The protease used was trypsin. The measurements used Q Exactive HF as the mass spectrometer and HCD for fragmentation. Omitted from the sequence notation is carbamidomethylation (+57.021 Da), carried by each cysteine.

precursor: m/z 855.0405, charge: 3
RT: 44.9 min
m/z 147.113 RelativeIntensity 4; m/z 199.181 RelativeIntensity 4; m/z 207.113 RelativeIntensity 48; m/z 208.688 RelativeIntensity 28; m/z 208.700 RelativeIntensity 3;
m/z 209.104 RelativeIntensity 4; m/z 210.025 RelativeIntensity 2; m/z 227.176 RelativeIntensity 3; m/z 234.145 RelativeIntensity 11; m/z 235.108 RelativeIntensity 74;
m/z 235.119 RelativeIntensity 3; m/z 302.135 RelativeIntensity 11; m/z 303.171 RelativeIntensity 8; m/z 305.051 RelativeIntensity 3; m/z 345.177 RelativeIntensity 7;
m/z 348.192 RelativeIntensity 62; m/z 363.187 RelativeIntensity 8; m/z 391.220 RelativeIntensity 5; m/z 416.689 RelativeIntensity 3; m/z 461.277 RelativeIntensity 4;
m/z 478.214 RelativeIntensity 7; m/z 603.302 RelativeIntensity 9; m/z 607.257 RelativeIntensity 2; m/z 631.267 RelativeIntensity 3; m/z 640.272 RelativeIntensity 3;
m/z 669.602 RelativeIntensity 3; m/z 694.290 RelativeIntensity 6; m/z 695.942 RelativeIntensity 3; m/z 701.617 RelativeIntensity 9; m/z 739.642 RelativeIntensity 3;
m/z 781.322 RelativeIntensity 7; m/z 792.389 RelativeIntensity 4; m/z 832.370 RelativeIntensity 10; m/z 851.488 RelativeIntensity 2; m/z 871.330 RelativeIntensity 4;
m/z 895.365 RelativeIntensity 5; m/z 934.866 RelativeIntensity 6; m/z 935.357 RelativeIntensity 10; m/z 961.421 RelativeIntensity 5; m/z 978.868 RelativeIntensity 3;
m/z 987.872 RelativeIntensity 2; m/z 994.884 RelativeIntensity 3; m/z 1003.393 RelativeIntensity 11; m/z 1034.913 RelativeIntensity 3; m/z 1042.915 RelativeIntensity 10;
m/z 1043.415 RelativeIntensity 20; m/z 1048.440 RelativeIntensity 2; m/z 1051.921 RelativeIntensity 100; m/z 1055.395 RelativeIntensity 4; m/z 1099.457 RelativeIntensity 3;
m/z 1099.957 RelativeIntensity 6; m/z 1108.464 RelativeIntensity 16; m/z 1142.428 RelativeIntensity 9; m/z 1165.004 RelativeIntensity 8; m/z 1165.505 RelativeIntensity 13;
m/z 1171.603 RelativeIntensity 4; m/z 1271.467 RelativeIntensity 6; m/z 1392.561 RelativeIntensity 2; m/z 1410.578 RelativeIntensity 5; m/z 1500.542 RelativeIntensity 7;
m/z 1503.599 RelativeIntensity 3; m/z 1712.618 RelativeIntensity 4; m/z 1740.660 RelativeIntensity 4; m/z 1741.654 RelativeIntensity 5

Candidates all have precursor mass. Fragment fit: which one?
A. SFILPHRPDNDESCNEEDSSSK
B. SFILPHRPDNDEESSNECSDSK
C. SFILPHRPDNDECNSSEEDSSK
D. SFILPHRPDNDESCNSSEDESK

D, that is, SFILPHRPDNDESCNSSEDESK. Matched b and y ions: 19 for A, 16 for B, 18 for C and 22 for D.

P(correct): 99%
Peak assignments: 147.11 y1; 199.18 IL-CO internal; 207.11 a2; 227.18 IL internal; 234.15 y2; 235.11 b2; 235.12 PH internal; 345.18 y3-H2O; 348.19 b3; 363.19 y3; 391.22 PHR internal; 461.28 b4; 478.21 y4; 603.30 PHRPD internal; 607.26 y5; 694.29 y6; 781.32 y7; 851.49 b7; 895.37 y8; 934.87 y16++; 994.88 y17-NH3++; 1003.39 y17++; 1042.92 y18-H2O++; 1043.42 y18-NH3++; 1051.92 y18++; 1055.40 y9; 1099.46 y19-H2O++; 1099.96 y19-NH3++; 1108.46 y19++; 1142.43 y10; 1165.00 y20++; 1165.51 y20++ isotope; 1271.47 y11; 1500.54 y13; 1712.62 y15